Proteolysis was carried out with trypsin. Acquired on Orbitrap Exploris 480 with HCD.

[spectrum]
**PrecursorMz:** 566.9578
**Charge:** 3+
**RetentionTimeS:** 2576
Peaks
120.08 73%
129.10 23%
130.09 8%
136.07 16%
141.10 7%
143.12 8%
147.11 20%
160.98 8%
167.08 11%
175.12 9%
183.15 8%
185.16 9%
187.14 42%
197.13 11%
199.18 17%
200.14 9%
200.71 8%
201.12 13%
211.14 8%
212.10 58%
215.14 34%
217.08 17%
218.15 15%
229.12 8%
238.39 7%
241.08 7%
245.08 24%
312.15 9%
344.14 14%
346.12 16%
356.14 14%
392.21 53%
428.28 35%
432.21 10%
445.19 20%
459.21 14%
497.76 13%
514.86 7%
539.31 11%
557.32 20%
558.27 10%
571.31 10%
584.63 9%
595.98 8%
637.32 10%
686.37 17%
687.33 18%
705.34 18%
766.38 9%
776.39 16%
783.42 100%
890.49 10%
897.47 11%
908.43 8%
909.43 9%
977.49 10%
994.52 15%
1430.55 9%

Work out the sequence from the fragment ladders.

From precursor m/z 566.9578 and charge 3+, the neutral mass comes to 1697.852 Da.

The y-ion series, read from the C-terminus, with a start of 19.018 (water plus a proton):
y1 147.11: +128.09 = K
y2 218.15: +71.04 = A
y4 428.28: +210.13 = perhaps L/I + P (order unknown)
y5 557.32: +129.04 = E
y6 686.37: +129.05 = E
y7 783.42: +97.05 = P
y8 897.47: +114.05 = N
y9 994.52: +97.05 = P
What remains between the final y ion and the whole peptide (MH+)? 704.34 = a gap of unknown composition

Series: b; read from: N-terminus; start: a proton (1.007):
b2 215.14: +214.13 = perhaps L/I + T (order unknown)
b4 459.21: +244.07 = perhaps D + E, or M(+15.99) + P (order unknown)
b5 558.27: +99.06 = V
b6 705.34: +147.07 = F

Result: [214.13 Da][244.07 Da]VFPNPEE[210.13 Da]AK, incomplete where a mass is shown.

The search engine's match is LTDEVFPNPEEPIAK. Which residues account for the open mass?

214.13: LT, 214.132 by calculation
244.07: DE, 244.070 by calculation
210.13: PI, 210.137 by calculation
Calculated mass 1697.851 Da; observed 1697.852 Da.

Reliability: firm, 99%
Peak identities:
  147.11 y1
  218.15 y2
  428.28 y4
  557.32 y5
  686.37 y6
  783.42 y7
  392.21 y7^2
  897.47 y8
  994.52 y9
  497.76 y9^2
  571.31 y10^2
  215.14 b2
  459.21 b4
  558.27 b5
  705.34 b6
  129.10 y1-H2O
  130.09 y1-NH3
  200.14 y2-H2O
  201.12 y2-NH3
  766.38 y7-NH3
  977.49 y9-NH3
  197.13 b2-H2O
  312.15 b3-H2O
  687.33 b6-H2O
  187.14 a2
  183.15 internal PI-CO
  211.14 internal PI
  212.10 internal PN
  217.08 internal TD
  229.12 internal EV
  245.08 internal DE
  344.14 internal DEV
  346.12 internal TDE
  356.14 internal PEE
  445.19 internal TDEV
  637.32 internal PEEPIA
  120.08 F immonium